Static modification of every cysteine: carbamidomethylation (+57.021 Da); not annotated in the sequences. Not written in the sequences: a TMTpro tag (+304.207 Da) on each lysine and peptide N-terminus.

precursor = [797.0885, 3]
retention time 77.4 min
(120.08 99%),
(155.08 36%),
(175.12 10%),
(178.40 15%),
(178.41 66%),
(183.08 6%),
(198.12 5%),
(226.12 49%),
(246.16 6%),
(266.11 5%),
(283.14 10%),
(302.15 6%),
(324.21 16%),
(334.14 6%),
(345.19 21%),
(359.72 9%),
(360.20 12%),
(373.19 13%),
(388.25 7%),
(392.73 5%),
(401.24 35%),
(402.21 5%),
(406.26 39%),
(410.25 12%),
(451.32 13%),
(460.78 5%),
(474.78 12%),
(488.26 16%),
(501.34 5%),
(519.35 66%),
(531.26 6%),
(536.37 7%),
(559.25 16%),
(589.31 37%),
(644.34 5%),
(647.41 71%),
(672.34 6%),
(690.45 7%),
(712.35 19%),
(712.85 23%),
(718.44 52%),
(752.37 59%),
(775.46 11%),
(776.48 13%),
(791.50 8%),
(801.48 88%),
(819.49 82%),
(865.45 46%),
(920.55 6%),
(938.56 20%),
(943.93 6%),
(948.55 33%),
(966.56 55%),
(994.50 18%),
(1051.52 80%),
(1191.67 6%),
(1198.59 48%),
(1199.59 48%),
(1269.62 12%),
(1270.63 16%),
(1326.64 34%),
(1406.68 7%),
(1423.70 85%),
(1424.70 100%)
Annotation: 175.12 y(1) +R; 246.16 y(2) +A; 360.20 y(3) +N; 488.26 y(4) +Q; 589.31 y(5) +T; 752.37 y(6) +Y; 865.45 y(7) +L; 994.50 y(8) +E; 1051.52 y(9) +G; 1198.59 y(10) +F; 1269.62 y(11) +A; 1326.64 y(12) +G; 1423.70 y(13) +P; 712.35 y(13)²⁺; 406.26 b(1) +T; 519.35 b(2) +L; 647.41 b(3) +Q; 718.44 b(4) +A; 819.49 b(5) +T; 966.56 b(6) +F; 1191.67 b(9) +PGA; 1406.68 y(13)-NH3; 501.34 b(2)-H2O; 801.48 b(5)-H2O; 948.55 b(6)-H2O; 690.45 a(4); 791.50 a(5); 938.56 a(6); 155.08 int. PG; 226.12 int. PGA; 302.15 int. FPG; 334.14 int. FGE; 373.19 int. FPGA; 559.25 int. PGAFGE; 120.08 Imm-F; 712.85 y(13)²⁺+i; 1199.59 y(10)+i; 1270.63 y(11)+i; 1424.70 y(13)+i
Candidate peptides: {"TLQATFPGAFGELYTQNAR": "99%"}
Monoisotopic mass: 2388.2398 Da
Explained intensity: 82%
Backbone bonds with an ion: 18 of 18
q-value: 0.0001
Protein match: Glypican-1 (GPC1, P35052)
Location: 121-139
Taxon: Homo sapiens
Neutral mass: 2388.244 Da
Residues whose order the peaks leave open: none

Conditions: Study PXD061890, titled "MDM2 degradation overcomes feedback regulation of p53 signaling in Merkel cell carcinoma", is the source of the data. Material from Homo sapiens was analysed. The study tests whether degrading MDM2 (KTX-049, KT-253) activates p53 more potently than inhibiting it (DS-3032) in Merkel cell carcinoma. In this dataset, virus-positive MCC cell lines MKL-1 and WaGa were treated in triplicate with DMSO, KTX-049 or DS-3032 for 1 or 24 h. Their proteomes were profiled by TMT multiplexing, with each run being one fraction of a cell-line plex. Protease for the digest: trypsin. Which instrument and fragmentation? Orbitrap Fusion Lumos and HCD.